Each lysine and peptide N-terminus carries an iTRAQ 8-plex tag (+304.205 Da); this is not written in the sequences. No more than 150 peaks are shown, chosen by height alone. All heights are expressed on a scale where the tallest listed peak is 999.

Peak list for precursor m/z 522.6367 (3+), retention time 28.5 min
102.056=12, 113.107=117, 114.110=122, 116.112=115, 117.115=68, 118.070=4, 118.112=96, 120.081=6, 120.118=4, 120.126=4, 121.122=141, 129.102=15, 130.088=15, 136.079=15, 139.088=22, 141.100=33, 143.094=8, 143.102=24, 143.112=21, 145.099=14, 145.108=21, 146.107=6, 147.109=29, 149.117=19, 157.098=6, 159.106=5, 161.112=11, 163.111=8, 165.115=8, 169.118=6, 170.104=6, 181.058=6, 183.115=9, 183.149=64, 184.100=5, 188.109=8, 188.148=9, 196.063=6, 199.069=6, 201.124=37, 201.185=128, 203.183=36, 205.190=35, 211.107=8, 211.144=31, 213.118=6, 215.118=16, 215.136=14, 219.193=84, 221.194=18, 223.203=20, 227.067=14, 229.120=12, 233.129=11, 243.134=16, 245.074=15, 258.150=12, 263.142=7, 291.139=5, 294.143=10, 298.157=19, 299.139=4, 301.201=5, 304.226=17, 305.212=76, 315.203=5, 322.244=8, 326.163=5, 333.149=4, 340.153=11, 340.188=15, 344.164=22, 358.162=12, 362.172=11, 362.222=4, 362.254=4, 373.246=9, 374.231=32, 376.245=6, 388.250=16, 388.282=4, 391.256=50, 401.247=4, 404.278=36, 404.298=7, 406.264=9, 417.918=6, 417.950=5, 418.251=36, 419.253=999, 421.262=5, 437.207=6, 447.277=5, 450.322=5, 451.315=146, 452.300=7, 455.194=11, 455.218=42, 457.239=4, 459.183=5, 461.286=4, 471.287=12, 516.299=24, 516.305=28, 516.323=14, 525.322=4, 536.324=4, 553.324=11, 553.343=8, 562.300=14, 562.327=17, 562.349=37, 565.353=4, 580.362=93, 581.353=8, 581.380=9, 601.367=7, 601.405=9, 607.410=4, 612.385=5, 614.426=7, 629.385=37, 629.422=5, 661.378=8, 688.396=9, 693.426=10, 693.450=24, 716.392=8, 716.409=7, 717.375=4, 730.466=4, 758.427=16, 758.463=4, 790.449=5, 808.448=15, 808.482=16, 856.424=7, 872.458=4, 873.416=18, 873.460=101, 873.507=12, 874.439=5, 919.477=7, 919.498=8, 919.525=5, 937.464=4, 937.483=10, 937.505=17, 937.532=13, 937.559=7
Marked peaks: immonium E at 102.056; reporter at 113.107; reporter at 114.110; reporter at 116.112; reporter at 117.115; reporter at 118.112; reporter at 120.118; reporter at 121.122; internal PL-28 at 183.149; internal DL-28 at 201.124; internal PL at 211.144; internal LE-28 at 215.136; internal ED-18 at 227.067; internal DL at 229.120; internal LE at 243.134; internal ED at 245.074; cleaved tag at 305.212; internal LED-18 at 340.153; internal PLE at 340.188; internal LED at 358.162; a1 at 391.256; b1 at 419.253; y1 at 451.315; internal PLED at 455.218; b2 at 516.305; y2-18 at 562.349; y2 at 580.362; a3 at 601.405; b3 at 629.385; y3 at 693.450; b4 at 758.427; y4-18 at 790.449; y4 at 808.482; b5-17 at 856.424; b5 at 873.460; y5-18 at 919.498; y5 at 937.505
Interpretation: NPLEDLEK
Conf.: 99%
Error: -2.5 ppm; Backbone bonds with an ion: 7 of 7; From protein: 3-hexulose-6-phosphate synthase (TEU_06790, A0A097QU95); Neutral mass: 1564.888 Da; Stretches of unproven order: none

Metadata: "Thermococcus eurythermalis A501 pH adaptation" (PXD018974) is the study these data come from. Sampled organism(s): Thermococcus eurythermalis. Cleavage enzyme: trypsin. The spectra were recorded on TripleTOF 5600.